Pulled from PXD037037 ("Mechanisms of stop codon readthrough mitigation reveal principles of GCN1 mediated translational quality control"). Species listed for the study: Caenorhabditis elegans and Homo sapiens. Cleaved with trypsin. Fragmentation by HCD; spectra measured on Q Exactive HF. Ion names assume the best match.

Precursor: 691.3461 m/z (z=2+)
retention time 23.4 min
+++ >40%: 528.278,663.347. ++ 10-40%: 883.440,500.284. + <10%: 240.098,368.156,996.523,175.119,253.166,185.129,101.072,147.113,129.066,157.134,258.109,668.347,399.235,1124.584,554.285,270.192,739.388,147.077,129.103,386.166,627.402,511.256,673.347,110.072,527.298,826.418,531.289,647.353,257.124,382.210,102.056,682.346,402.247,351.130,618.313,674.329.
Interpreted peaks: 175.119 y1 | 402.247 y3 | 531.289 y4 | 668.347 y5 | 739.388 y6 | 826.418 y7 | 883.440 y8 | 996.523 y9 | 1124.584 y10 | 258.109 b2 | 386.166 b3 | 554.285 y10-NH3++ | 618.313 y11-NH3++ | 240.098 b2-H2O | 368.156 b3-H2O | 102.056 a1 | 682.346 precursor-H2O++ | 101.072 imm(Q) | 110.072 imm(H)
Potential peptides:
1) EQQLGSAHEVQR 99%
Modified residues: none
Precursor error: +2.2 ppm
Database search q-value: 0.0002
Order taken from the database: E1-Q2, V10-Q11